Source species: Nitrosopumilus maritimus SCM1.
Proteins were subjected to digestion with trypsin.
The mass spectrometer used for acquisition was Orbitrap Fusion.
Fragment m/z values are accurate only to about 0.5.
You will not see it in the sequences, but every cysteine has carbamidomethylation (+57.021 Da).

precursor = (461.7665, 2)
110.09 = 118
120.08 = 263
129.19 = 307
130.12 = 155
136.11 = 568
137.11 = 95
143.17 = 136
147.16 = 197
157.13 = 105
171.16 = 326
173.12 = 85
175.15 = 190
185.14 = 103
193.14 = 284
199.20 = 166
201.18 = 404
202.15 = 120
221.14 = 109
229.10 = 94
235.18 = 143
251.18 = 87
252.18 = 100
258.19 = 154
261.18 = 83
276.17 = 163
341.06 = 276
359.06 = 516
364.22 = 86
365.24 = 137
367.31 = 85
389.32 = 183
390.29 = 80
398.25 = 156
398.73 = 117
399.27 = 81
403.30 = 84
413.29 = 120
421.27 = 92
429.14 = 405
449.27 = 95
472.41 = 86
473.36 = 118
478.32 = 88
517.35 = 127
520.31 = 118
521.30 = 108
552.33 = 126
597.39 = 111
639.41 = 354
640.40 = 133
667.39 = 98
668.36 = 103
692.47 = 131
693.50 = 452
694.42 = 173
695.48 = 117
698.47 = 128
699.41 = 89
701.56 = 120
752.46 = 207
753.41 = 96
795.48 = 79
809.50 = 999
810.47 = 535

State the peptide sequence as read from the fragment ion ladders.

The neutral mass calculated from the precursor m/z 461.7665 and charge 2+ is 921.518 Da.

y series, C-terminal end first, starting from the mass of water plus a proton (19.018):
y1 147.16: +128.14 = K/Q
y2 276.17: +129.01 = E
y3 389.32: +113.15 = L/I
y4 552.33: +163.01 = Y
y5 639.41: +87.08 = S
y6 752.46: +113.05 = L/I
y7 809.50: +57.04 = G
Step from the last y ion to MH+: 113.03 = L/I

The peptide assignment is IGLSYLEK, for which the calculated mass is 921.517 Da. These steps cannot tell L from I or K from Q.

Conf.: 99%
Fragment ions:
147.16: y1
276.17: y2
389.32: y3
552.33: y4
639.41: y5
752.46: y6
809.50: y7
171.16: b2
129.19: y1-H2O
258.19: y2-H2O
143.17: a2
136.11: imm. Y
640.40: y5 M+1
753.41: y6 M+1
810.47: y7 M+1